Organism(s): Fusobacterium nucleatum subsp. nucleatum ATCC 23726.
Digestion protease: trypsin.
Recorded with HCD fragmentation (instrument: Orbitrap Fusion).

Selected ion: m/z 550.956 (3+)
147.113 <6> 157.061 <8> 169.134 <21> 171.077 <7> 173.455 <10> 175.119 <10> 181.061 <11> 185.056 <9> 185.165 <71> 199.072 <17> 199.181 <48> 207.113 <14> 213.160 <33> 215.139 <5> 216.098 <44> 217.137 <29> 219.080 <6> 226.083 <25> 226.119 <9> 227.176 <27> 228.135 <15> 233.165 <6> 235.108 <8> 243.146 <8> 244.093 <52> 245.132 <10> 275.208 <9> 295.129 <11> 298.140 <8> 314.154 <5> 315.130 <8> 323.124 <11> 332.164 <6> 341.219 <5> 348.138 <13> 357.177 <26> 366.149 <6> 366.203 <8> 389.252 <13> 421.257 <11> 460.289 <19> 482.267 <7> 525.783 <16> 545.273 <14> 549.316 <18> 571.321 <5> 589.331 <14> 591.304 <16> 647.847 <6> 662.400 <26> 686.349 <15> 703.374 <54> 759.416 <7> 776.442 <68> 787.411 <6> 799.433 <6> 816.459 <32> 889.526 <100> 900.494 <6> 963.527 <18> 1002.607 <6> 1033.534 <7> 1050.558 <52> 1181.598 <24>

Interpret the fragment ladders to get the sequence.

From precursor m/z 550.956 and charge 3+, the neutral mass comes to 1649.846 Da.

Series: y; read from: C-terminus; start: water plus a proton (19.018):
y1 147.113: +128.095 = K
y2 275.208: +128.095 = K
y3 389.252: +114.044 = N
y4 460.289: +71.037 = A
y5 589.331: +129.042 = E
y6 703.374: +114.043 = N
y7 816.459: +113.085 = L/I
y8 963.527: +147.068 = F
y9 1050.558: +87.031 = S
y10 1181.598: +131.040 = M
Gap between the last y ion and the whole peptide (MH+): 469.26 = a gap, not read here

The b series goes from the N-terminus, and its starting value is a proton (1.007):
b2 244.093: +243.086 = a mass that would fit D + Q, or E + N, or G + W
b3 357.177: +113.084 = L/I

From b 357.177, y 1181.598 and the neutral mass: 113.09 = L/I

Result: [243.086]LLMSFLNEANKK, incomplete where a mass is shown. Mass does not tell L from I, so L stands for either.

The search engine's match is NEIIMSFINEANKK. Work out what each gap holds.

NE accounts for the 243.086 gap (calc. 243.086).
Peptide mass: 1649.845 Da (calculated).

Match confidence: 99%
Peak annotations:
y6 703.374
b2 244.093
y9 1050.558
int(II-CO) 199.181
a2 216.098
y7 816.459
int(IM-CO) 217.137
int(II) 227.176
b3 357.177
b2-H2O 226.083
y10 1181.598
y4 460.289
y8 963.527
y9²⁺ 525.783
y10²⁺ 591.304
y6-NH3 686.349
int(IN) 228.135
int(SF-CO) 207.113
y5 589.331
int(MSF-H2O) 348.138
y3 389.252
int(IM) 245.132
y2 275.208
int(SF) 235.108
int(NK) 243.146
int(NEA) 315.130
y8²⁺ 482.267
y9-NH3 1033.534
int(MSF) 366.149
int(MS) 219.080
y1 147.113
y11²⁺ 647.847
y7-NH3 799.433
int(IMS) 332.164
int(IMS-H2O) 314.154
y5-H2O 571.321